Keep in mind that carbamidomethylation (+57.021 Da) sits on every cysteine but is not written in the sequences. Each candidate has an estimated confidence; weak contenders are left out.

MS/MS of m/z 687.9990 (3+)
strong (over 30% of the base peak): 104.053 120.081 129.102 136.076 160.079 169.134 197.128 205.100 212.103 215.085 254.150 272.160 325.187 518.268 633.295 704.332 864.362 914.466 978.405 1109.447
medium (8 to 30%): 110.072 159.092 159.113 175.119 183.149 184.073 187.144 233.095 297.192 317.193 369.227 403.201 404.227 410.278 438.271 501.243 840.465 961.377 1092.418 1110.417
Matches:
#1 MTLGLPVGAIMNCADNSGAR(+14.02), probability 55%
Matched peaks:
- 518.268: y5
- 325.187: PVGA internal
- 704.332: y7
- 104.053: imm M
- 978.405: y9
- 169.134: PV-CO internal
- 633.295: y6
- 1109.447: y10
- 864.362: y8
- 254.150: PVG internal
- 197.128: PV internal
- 215.085: b2-H2O
- 205.100: a2
- 272.160: TLG internal
- 438.271: PVGAI internal
- 233.095: b2
- 961.377: y9-NH3
- 404.227: y4
- 403.201: b4
- 317.193: y3
- 1092.418: y10-NH3
- 840.465: b9
- 501.243: y5-NH3

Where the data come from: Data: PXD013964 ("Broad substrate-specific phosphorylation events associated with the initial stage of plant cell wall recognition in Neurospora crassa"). Sample organism: Neurospora crassa. Conditions of this sample: strain: FGSC 2489; genotype: wild type; medium: Vogel's salts, pre-grown on 2% sucrose; treatment: glucomannodextrins; dose: 2 mM; time: 2 minute. The proteins had been digested by trypsin. Recorded on Q Exactive.